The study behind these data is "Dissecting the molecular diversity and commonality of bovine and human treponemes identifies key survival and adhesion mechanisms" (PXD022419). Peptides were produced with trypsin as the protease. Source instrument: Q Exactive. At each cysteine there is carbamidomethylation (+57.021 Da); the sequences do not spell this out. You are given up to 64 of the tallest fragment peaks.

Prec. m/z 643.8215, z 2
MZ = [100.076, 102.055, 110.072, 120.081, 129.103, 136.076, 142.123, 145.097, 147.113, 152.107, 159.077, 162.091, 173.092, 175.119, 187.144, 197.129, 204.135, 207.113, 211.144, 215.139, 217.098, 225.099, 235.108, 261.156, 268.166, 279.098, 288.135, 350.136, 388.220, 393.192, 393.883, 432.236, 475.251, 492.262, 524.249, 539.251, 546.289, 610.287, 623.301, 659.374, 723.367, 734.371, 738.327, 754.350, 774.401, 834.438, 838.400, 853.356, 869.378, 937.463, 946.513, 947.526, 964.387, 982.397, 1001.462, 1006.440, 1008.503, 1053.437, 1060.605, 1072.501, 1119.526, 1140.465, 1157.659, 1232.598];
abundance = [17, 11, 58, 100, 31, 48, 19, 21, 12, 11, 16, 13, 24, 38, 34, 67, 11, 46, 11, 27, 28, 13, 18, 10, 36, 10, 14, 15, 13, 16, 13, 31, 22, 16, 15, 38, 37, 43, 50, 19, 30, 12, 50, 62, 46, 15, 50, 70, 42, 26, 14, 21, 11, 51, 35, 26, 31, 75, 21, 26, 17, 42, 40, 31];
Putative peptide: LTAYDIASM[Oxidation]TGK
Confidence: 99%
Modified residues: oxidation on M9 | Chemical formula: C55H91N13O20S | Calculated mass: 1285.6224 Da | Share of listed intensity explained: 36% | Bond coverage: 8 of 11 | Source protein: Uncharacterized HTH-type transcriptional regulator YugG (yugG, A0A0B7GUB1) | Neutral mass: 1285.628 Da | Residues whose order the peaks leave open: L1-T2, S8-T10
Marked peaks: y1-H2O+ = 129.103, imm. Y = 136.076, y1+ = 147.113, a2+ = 187.144, b2-H2O+ = 197.129, y2+ = 204.135, b2+ = 215.139, b3-H2O+ = 268.166, int. AYD = 350.136, y4-CH4SO+ = 388.220, y5-CH4SO+ = 475.251, y5+ = 539.251, y6-CH4SO+ = 546.289, y6+ = 610.287, y7-CH4SO+ = 659.374, y7+ = 723.367, y8-CH4SO+ = 774.401, y8+ = 838.400, y9-CH4SO+ = 937.463, y9+ = 1001.462, y10-CH4SO+ = 1008.503, y10+ = 1072.501
Another precursor seems to contribute: FSAEDDMVMSR, 2+, precursor 644.27. Ions: y1+ = 175.119, b2+ = 235.108, y3+ = 393.192, y4+ = 492.262, y5+ = 623.301, y6+ = 738.327, y7+ = 853.356, y8+ = 982.397, y9+ = 1053.437, y10+ = 1140.465